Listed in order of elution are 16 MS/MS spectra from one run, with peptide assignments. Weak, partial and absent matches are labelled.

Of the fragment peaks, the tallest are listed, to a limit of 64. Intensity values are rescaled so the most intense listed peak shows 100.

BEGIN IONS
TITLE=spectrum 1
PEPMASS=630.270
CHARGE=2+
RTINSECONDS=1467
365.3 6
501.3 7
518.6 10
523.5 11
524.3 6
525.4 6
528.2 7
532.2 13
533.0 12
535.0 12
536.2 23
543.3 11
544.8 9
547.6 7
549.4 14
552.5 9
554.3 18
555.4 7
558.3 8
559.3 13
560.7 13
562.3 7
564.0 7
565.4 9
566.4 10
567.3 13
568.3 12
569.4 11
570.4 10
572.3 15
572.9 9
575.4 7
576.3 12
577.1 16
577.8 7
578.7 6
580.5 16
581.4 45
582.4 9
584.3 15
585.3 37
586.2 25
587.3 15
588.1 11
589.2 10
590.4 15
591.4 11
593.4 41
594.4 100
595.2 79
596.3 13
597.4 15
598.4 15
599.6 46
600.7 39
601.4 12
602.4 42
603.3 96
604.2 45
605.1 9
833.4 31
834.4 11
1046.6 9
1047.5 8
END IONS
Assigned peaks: 590.4 y(5) | 833.4 y(6) | 1046.6 y(8) | 834.4 y(6) isotope
First choice: VNNVY[+79.9663]DVDNK, 90%
Matched intensity: 6% | Cleavages seen: 3 of 9 | Neutral mass: 1258.525 Da

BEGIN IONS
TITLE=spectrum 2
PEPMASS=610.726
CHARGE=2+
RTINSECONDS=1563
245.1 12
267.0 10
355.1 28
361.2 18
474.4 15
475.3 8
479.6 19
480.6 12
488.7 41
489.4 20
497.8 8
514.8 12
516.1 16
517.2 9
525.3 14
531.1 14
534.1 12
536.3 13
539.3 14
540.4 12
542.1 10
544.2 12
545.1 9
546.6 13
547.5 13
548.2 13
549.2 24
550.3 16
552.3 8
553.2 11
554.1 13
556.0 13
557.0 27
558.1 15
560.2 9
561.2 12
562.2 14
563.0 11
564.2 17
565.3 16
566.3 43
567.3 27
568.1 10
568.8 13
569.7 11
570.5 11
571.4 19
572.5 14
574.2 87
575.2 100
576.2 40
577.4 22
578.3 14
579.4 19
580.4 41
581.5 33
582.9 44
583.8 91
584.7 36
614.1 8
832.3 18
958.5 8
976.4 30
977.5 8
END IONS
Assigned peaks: 361.2 y(3) | 474.4 y(4) | 832.3 y(6) | 976.4 y(8) | 488.7 y(8)^2 | 245.1 b(2) | 614.1 b(5)-H2O | 977.5 y(8) isotope
First choice: DEGSY[+79.9663]DLGER, 75% / DEGS[+79.9663]YDLGER, 15%
Neutral mass: 1219.437 Da

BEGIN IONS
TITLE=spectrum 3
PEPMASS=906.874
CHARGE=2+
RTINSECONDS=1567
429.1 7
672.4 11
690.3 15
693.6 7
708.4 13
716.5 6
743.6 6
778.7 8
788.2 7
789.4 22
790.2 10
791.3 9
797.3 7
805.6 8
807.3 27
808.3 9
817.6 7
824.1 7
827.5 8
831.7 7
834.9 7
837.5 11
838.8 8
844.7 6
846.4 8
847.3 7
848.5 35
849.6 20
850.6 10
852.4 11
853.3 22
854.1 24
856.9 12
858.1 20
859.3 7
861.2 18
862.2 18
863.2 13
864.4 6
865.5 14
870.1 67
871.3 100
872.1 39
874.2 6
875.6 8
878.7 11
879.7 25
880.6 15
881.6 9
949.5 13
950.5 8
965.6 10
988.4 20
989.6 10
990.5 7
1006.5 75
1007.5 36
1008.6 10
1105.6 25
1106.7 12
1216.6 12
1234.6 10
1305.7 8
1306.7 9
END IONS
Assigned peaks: 848.5 y(7) | 949.5 y(8) | 1006.5 y(9) | 1105.6 y(10) | 1234.6 y(11) | 1305.7 y(12) | 708.4 b(7) | 807.3 b(8) | 864.4 b(9) | 965.6 b(10) | 988.4 y(9)-H2O | 1216.6 y(11)-H2O | 690.3 b(7)-H2O | 789.4 b(8)-H2O | 846.4 b(9)-H2O | 790.2 b(8)-H2O isotope | 808.3 b(8) isotope | 950.5 y(8) isotope | 989.6 y(9)-H2O isotope | 1007.5 y(9) isotope | 1106.7 y(10) isotope
First choice: DSM[+15.9949]SAAEVGTGQY[+79.9663]ATTK, 55% / DSM[+15.9949]SAAEVGTGQYAT[+79.9663]TK, 25% / DSM[+15.9949]SAAEVGTGQYATT[+79.9663]K, 15%
Neutral mass: 1811.733 Da

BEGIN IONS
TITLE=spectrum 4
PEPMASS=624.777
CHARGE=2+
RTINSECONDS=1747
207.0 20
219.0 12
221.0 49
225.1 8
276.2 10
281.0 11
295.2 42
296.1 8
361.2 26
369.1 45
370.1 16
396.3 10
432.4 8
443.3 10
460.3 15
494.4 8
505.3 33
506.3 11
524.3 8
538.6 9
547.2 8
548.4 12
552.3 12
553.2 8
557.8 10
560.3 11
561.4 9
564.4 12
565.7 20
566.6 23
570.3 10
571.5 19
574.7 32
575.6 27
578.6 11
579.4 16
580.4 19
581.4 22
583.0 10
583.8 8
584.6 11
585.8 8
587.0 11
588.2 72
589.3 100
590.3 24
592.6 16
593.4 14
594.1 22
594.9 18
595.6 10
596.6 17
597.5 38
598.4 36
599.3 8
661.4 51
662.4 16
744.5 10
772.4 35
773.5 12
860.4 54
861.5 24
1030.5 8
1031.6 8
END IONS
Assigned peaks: 505.3 y(3) | 661.4 y(5) | 860.4 y(7) | 1030.5 y(9) | 219.0 b(2) | 276.2 b(3) | 460.3 b(5) | 588.2 b(6) | 744.5 b(8) | 570.3 b(6)-H2O | 361.2 a(4) | 506.3 y(3) isotope | 662.4 y(5) isotope | 861.5 y(7) isotope
First choice: M[+15.9949]AGIAQGVY[+79.9663]SR, 85% / M[+15.9949]AGIAQGVYS[+79.9663]R, 10%
Matched intensity: 27% | Cleavages seen: 6 of 10 | Neutral mass: 1247.539 Da

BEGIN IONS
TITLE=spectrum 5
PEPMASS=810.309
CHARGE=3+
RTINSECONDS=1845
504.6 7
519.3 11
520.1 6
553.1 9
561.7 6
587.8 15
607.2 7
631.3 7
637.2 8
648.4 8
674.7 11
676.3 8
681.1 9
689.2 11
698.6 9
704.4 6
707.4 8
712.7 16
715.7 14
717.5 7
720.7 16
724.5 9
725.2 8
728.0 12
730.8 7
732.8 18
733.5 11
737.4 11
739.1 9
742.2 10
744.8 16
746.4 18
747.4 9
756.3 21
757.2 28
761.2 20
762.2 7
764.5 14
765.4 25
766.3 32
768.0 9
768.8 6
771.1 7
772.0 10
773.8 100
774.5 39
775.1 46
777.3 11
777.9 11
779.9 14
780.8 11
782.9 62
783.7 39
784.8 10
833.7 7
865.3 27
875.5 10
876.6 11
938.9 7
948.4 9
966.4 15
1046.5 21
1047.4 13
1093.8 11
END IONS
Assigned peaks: 631.3 y(5) | 746.4 y(6) | 875.5 y(7) | 1046.5 y(9) | 587.8 y(10)^2 | 782.9 y(14)^2 | 607.2 b(4) | 865.3 b(6) | 966.4 b(7) | 777.9 b(13)^2 | 1093.8 b(18)^2 | 773.8 y(14)-H2O^2 | 948.4 b(7)-H2O | 747.4 y(6) isotope | 1047.4 y(9) isotope
First choice: IY[+79.9663]YSEETSSDQGNEDEEEPK, 50% / IYY[+79.9663]SEETSSDQGNEDEEEPK, 45%
Neutral mass: 2427.905 Da

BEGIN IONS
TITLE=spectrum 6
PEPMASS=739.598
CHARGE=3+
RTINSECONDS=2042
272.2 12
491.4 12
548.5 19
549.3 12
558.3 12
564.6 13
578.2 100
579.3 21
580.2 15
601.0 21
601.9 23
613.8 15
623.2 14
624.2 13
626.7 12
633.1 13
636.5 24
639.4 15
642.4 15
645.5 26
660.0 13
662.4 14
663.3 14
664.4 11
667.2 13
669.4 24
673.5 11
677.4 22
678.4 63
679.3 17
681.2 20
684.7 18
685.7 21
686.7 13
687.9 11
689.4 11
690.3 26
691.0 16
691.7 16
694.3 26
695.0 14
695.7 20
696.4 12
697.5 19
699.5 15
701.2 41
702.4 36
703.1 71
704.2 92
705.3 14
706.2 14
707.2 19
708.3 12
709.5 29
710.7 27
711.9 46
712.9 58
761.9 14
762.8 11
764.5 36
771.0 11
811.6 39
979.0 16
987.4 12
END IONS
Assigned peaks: 491.4 y(4) | 578.2 y(5) | 677.4 y(6) | 764.5 y(7) | 771.0 b(13)^2 | 613.8 b(11)-H3PO4^2 | 678.4 b(12)-H3PO4^2 | 811.6 b(14)-H2O^2 | 707.2 parent-H3PO4^3 | 579.3 y(5) isotope
First choice: MLAES[+79.9663]DES[+79.9663]GDEESVSQTDK, 85%
Matched intensity: 23% | Cleavages seen: 4 of 18 | Neutral mass: 2215.772 Da

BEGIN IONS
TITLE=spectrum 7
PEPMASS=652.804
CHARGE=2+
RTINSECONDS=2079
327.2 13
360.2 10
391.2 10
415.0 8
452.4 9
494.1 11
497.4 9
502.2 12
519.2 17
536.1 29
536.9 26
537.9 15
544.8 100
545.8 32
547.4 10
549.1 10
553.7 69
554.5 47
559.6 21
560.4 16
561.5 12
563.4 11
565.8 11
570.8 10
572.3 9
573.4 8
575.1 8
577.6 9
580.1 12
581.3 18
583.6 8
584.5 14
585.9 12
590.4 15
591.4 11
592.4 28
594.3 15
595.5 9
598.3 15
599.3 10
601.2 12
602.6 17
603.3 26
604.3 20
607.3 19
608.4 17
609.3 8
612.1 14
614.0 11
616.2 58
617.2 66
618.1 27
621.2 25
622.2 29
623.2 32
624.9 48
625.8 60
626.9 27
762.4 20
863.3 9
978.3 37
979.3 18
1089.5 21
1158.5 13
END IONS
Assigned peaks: 391.2 y(3) | 519.2 y(4) | 762.4 y(5) | 863.3 y(6) | 978.3 y(7) | 553.7 y(8)^2 | 603.3 y(9)^2 | 327.2 b(3) | 1158.5 b(9) | 1089.5 y(8)-NH3 | 979.3 y(7) isotope
First choice: VVQDTY[+79.9663]QIMK, 95%
Matched intensity: 19% | Cleavages seen: 8 of 9 | Neutral mass: 1303.593 Da

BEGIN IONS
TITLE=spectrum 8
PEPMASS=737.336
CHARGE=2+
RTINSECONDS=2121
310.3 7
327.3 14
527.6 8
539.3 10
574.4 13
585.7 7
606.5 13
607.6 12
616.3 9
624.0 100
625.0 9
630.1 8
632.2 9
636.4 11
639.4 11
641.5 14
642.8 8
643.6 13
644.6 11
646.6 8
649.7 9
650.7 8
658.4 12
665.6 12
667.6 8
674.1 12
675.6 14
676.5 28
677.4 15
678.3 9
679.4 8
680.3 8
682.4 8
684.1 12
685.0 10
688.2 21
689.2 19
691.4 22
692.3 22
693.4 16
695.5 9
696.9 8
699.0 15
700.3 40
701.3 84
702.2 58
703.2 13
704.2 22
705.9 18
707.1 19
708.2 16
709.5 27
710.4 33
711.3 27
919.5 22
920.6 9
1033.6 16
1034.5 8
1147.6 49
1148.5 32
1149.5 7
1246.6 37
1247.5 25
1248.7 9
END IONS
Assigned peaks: 919.5 y(7) | 1033.6 y(8) | 1147.6 y(9) | 574.4 y(9)^2 | 1246.6 y(10) | 624.0 y(10)^2 | 327.3 b(3) | 658.4 y(6)-H3PO4 | 310.3 b(3)-NH3 | 700.3 b(6)-H2O | 527.6 a(5) | 920.6 y(7) isotope | 1034.5 y(8) isotope | 1148.5 y(9) isotope | 1247.5 y(10) isotope
First choice: NIVNNYS[+79.9663]EAEIK, 50% / NIVNNY[+79.9663]SEAEIK, 45%
Neutral mass: 1472.657 Da

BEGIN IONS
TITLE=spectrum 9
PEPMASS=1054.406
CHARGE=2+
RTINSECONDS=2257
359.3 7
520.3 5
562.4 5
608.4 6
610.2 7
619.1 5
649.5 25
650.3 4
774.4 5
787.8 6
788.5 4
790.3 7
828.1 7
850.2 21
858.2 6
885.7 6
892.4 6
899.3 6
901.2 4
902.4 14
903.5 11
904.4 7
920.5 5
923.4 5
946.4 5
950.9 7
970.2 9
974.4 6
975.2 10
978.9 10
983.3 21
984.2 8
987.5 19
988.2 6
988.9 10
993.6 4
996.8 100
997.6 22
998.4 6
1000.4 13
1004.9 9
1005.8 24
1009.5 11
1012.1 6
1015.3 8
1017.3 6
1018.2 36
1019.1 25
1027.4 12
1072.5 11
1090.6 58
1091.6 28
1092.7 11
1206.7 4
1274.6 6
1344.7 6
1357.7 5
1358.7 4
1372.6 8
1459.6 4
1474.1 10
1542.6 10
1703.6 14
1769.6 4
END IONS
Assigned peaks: 649.5 y(7) | 892.4 y(8) | 993.6 y(9) | 1090.6 y(10) | 1372.6 y(12) | 1703.6 y(15) | 520.3 b(4) | 1018.2 b(8) | 1459.6 b(11) | 1072.5 y(10)-H2O | 1274.6 y(12)-H3PO4 | 920.5 b(8)-H3PO4 | 1000.4 b(8)-H2O | 1017.3 b(9)-H3PO4 | 1542.6 b(12)-H2O | 1005.8 parent-H3PO4^2 | 650.3 y(7) isotope | 1019.1 b(8) isotope | 1091.6 y(10) isotope
First choice: YLQDDTS[+79.9663]DPTY[+79.9663]TSSLGGK, 75% / YLQDDT[+79.9663]SDPTY[+79.9663]TSSLGGK, 20%
Neutral mass: 2106.797 Da

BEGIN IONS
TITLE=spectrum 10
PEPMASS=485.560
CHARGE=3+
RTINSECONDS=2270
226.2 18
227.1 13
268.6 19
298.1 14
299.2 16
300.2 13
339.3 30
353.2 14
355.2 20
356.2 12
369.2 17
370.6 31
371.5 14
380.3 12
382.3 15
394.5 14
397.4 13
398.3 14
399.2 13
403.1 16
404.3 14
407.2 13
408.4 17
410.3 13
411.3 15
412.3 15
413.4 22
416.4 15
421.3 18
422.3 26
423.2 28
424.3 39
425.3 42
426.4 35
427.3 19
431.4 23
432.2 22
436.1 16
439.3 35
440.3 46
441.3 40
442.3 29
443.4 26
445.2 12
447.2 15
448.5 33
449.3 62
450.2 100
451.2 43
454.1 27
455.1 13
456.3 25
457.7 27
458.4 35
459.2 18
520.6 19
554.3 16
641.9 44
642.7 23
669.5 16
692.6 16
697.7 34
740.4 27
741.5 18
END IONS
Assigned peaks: 425.3 y(3) | 554.3 y(4) | 669.5 y(5) | 740.4 y(6) | 370.6 y(6)^2 | 641.9 y(10)^2 | 692.6 y(11)^2
First choice: ATY[+79.9663]LSVADEHLR, 75% / ATYLS[+79.9663]VADEHLR, 20%
Neutral mass: 1453.658 Da

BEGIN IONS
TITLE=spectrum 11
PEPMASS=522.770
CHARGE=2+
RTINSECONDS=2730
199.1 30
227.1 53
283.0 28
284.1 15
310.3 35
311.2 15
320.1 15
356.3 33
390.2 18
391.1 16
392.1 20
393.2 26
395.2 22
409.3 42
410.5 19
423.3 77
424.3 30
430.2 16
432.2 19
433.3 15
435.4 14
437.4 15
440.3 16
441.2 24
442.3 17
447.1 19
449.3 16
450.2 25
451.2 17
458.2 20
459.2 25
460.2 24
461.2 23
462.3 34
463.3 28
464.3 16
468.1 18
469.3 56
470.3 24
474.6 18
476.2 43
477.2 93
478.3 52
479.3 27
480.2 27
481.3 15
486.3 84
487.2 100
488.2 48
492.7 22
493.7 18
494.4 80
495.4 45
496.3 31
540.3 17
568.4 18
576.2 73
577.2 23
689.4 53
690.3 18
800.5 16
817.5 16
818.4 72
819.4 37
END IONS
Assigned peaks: 390.2 y(2) | 477.2 y(3) | 576.2 y(4) | 689.4 y(5) | 818.4 y(6) | 227.1 b(2) | 356.3 b(3) | 469.3 b(4) | 568.4 b(5) | 470.3 b(4) isotope | 577.2 y(4) isotope | 690.3 y(5) isotope | 819.4 y(6) isotope
First choice: LLEIVSY[+79.9663]K, 55% / LLEIVS[+79.9663]YK, 45%
Neutral mass: 1043.525 Da

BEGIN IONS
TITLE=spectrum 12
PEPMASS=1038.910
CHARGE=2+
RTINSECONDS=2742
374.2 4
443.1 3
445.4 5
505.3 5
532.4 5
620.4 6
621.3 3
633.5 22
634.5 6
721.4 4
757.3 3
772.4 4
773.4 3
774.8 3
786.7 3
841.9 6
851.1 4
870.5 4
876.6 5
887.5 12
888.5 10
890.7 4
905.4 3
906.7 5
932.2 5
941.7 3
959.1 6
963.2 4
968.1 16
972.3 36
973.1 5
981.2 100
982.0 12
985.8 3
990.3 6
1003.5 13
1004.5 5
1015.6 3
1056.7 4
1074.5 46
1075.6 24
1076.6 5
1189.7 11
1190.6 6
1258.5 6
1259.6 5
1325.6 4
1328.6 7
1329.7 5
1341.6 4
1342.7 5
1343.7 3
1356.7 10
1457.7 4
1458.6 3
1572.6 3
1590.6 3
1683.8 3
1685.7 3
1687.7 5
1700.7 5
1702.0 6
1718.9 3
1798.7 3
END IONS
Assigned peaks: 445.4 y(5) | 532.4 y(6) | 633.5 y(7) | 876.6 y(8) | 1074.5 y(10) | 1189.7 y(11) | 1356.7 y(12) | 1457.7 y(13) | 1572.6 y(14) | 1687.7 y(15) | 505.3 b(4) | 620.4 b(5) | 721.4 b(6) | 1003.5 b(8) | 1056.7 y(10)-H2O | 870.5 b(7)-H2O | 905.4 b(8)-H3PO4 | 1685.7 b(14)-H2O | 621.3 b(5) isotope | 634.5 y(7) isotope | 1004.5 b(8) isotope | 1075.6 y(10) isotope | 1190.6 y(11) isotope | 1458.6 y(13) isotope
First choice: FLEDDTS[+79.9663]DPTY[+79.9663]TSALGGK, 95%
Matched intensity: 38% | Cleavages seen: 10 of 17 | Neutral mass: 2075.805 Da

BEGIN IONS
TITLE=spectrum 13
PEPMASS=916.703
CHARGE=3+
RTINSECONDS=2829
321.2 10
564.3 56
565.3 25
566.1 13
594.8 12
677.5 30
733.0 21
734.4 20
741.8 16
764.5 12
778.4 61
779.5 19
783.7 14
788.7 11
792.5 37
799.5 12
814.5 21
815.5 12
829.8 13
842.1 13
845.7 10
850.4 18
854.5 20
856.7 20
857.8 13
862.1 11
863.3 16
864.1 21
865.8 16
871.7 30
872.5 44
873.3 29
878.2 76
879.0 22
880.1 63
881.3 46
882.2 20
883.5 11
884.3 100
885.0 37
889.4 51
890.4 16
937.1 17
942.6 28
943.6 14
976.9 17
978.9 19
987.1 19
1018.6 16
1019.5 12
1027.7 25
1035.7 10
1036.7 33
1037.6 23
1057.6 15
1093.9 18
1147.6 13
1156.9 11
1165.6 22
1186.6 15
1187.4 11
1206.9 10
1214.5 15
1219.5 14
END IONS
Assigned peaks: 321.2 y(3) | 564.3 y(4) | 677.5 y(5) | 778.4 y(6) | 814.5 b(7) | 942.6 b(8) | 1057.6 b(9) | 1186.6 b(10) | 792.5 b(13)^2 | 1214.5 b(19)^2 | 1018.6 y(8)-H2O | 1147.6 y(9)-H2O | 872.5 b(15)-H3PO4^2 | 937.1 b(16)-H3PO4^2 | 976.9 b(16)-H2O^2 | 733.0 y(12)-H3PO4^2 or b(12)-H2O^2 | 1036.7 b(17)^2 or y(8) | 1165.6 y(9) or b(19)-H3PO4^2 | 884.3 parent-H3PO4^3 | 565.3 y(4) isotope | 779.5 y(6) isotope | 815.5 b(7) isotope | 943.6 b(8) isotope | 1187.4 b(10) isotope
First choice: SLLSHEFQDET[+79.9663]DTEEETLY[+79.9663]SSK, 90%
Matched intensity: 44% | Cleavages seen: 9 of 21 | Neutral mass: 2747.087 Da

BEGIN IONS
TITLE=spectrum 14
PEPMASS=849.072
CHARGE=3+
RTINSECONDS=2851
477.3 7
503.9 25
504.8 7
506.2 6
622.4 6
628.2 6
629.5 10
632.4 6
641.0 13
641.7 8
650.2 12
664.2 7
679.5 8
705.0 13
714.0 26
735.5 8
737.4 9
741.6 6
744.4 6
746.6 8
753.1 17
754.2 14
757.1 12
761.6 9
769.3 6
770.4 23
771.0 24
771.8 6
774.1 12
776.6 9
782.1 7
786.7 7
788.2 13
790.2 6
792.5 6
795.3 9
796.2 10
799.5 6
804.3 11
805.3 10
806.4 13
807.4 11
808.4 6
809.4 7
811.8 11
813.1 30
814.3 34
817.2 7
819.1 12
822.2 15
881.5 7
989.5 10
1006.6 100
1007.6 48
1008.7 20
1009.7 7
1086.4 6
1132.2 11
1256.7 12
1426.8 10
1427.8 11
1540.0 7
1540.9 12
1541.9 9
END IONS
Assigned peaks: 679.5 y(6) | 1006.6 y(9) | 503.9 y(9)^2 | 881.5 b(9) | 650.2 b(12)^2 | 1426.8 b(13) | 714.0 b(13)^2 | 770.4 b(14)^2 | 819.1 b(15)^2 | 989.5 y(9)-NH3 | 622.4 b(7)-H2O | 735.5 b(8)-H2O | 641.0 b(12)-H2O^2 | 705.0 b(13)-H2O^2 | 761.6 b(14)-H2O^2 | 1007.6 y(9) isotope | 1427.8 b(13) isotope
First choice: VLAPASTLQSSY[+79.9663]QIPTENSMTAR, 70% / VLAPASTLQS[+79.9663]SYQIPTENSMTAR, 10% / VLAPASTLQSS[+79.9663]YQIPTENSMTAR, 10%
Neutral mass: 2544.194 Da

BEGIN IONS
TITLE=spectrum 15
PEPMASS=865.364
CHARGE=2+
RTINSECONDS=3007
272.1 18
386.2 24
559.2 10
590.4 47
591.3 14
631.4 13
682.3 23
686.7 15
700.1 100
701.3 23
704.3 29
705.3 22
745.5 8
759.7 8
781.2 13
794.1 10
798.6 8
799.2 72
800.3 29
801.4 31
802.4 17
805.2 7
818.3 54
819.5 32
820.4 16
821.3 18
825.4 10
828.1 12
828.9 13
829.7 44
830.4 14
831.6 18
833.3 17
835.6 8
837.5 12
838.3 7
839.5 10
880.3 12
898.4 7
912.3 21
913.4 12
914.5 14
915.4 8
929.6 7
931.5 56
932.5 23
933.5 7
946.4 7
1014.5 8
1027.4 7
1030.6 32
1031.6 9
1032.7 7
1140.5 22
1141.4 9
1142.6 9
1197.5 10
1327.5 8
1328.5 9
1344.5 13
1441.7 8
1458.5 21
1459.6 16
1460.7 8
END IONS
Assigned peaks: 272.1 y(2) | 386.2 y(3) | 590.4 y(5) | 704.3 y(6) | 818.3 y(7) | 931.5 y(8) | 1030.6 y(9) | 745.5 y(12)^2 | 700.1 b(5) | 799.2 b(6) | 912.3 b(7) | 1140.5 b(9) | 1197.5 b(10) | 1344.5 b(11) | 1458.5 b(12) | 682.3 b(5)-H2O | 781.2 b(6)-H2O | 1327.5 b(11)-NH3 | 1441.7 b(12)-NH3 | 591.3 y(5) isotope | 701.3 b(5) isotope | 800.3 b(6) isotope | 819.5 y(7) isotope | 913.4 b(7) isotope | 932.5 y(8) isotope | 1031.6 y(9) isotope | 1141.4 b(9) isotope | 1459.6 b(12) isotope
First choice: [-17.0265]-QETDY[+79.9663]VLNNGFNPR, 98%
Matched intensity: 62% | Cleavages seen: 9 of 13 | Neutral mass: 1728.713 Da

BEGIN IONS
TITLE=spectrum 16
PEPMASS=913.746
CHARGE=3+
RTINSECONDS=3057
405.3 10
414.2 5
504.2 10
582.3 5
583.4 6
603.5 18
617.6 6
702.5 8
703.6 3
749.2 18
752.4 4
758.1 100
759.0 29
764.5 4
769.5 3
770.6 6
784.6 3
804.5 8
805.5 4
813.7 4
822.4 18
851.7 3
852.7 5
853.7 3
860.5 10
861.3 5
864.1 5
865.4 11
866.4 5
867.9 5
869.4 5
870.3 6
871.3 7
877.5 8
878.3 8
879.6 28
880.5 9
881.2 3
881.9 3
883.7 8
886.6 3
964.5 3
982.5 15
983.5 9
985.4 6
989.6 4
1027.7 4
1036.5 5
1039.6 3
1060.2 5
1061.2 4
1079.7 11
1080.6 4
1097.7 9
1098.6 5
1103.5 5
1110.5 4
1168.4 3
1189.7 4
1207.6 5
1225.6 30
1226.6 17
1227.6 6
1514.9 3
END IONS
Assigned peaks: 405.3 y(3) | 504.2 y(4) | 603.5 y(5) | 702.5 y(6) | 860.5 y(8) | 989.6 y(9) | 1103.5 y(10) | 1514.9 y(13) | 758.1 y(13)^2 | 879.6 y(15)^2 | 985.4 y(17)^2 | 1079.7 y(19)^2 | 414.2 b(3) | 582.3 b(5) | 770.6 b(7) | 883.7 b(8) | 982.5 b(9) | 1097.7 b(10) | 1225.6 b(11) | 752.4 b(7)-H2O | 865.4 b(8)-H2O | 964.5 b(9)-H2O | 1207.6 b(11)-H2O | 749.2 y(13)-H2O^2 or y(13)-NH3^2 | 703.6 y(6) isotope | 861.3 y(8) isotope | 866.4 b(8)-H2O isotope | 983.5 b(9) isotope | 1098.6 b(10) isotope | 1226.6 b(11) isotope
First choice: VY[+79.9663]APASTLVDQPY[+79.9663]ANEGTVVVTER, 99%
Matched intensity: 65% | Cleavages seen: 14 of 23 | Neutral mass: 2738.216 Da

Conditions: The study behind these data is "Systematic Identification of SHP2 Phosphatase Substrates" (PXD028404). Sampled organism(s): Homo sapiens. Recorded for this sample: strain: HEK293 SHP2 knockout; material: cells; genotype: wild-type SHP2; treatment: EGF; extract: global, PT66 phosphotyrosine antibody and PolyMAC enrichment. Protein digestion was performed with trypsin. Setup: LTQ Orbitrap Velos, CID. Fragments were measured at unit resolution, so match them within 0.5 m/z.